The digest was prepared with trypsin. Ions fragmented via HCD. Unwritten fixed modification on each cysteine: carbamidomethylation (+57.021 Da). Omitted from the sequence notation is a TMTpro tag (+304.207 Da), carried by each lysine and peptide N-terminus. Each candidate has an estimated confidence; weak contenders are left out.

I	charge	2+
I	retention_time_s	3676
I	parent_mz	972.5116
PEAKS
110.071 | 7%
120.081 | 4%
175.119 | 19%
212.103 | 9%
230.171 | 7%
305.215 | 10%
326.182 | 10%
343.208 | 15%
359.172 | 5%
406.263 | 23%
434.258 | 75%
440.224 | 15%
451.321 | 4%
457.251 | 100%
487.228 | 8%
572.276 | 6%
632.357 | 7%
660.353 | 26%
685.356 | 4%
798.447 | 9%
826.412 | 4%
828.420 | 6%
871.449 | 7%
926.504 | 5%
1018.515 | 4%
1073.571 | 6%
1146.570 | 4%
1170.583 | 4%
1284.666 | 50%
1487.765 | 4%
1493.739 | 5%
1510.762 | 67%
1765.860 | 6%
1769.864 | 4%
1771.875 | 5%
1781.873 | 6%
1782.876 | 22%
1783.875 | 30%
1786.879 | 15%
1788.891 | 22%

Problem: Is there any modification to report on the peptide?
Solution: Negative.

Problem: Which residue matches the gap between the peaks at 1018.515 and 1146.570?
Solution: The interval measures 128.055 and matches glutamine (Q), residue mass 128.059.

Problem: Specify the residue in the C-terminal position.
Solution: Arginine, written R.

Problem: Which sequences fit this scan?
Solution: EPEPNFQLLDNPAR
Confidence: near certain, 99%
Competing matches: -

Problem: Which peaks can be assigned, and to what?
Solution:
y4: 457.251
b1: 434.258
y13: 1510.762
y11: 1284.666
b3: 660.353
a1: 406.263
y1: 175.119
y3: 343.208
y4-NH3: 440.224
y3-NH3: 326.182
intact tag: 305.215
int(PN): 212.103
y7: 798.447
int(PNFQ): 487.228
a3: 632.357
b5: 871.449
y9: 1073.571
y5: 572.276
y8: 926.504
int(PNF): 359.172
y13-NH3: 1493.739
b7: 1146.570
b10: 1487.765
y6: 685.356
imm F: 120.081
b6: 1018.515
y10-NH3: 1170.583

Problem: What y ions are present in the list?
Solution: y1, y3, y4, y5, y6, y7, y8, y9, y11 and y13.

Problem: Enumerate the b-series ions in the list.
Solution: b1, b3, b5, b6, b7 and b10.